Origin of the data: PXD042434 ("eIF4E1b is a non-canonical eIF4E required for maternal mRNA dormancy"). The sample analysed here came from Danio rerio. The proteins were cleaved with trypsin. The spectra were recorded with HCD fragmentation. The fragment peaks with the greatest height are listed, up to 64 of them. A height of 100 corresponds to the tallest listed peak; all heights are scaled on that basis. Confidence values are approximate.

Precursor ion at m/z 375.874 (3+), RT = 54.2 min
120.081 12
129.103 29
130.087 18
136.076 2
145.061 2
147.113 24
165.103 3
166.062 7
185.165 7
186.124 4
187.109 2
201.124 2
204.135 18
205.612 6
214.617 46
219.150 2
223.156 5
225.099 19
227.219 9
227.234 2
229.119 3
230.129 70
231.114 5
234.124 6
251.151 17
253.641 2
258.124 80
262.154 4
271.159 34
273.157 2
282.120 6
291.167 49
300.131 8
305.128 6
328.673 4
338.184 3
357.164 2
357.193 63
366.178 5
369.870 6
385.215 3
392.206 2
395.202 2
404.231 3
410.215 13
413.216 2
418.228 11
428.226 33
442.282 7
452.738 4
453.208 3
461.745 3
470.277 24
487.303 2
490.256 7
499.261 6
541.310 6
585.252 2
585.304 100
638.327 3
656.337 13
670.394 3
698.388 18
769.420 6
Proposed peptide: unassigned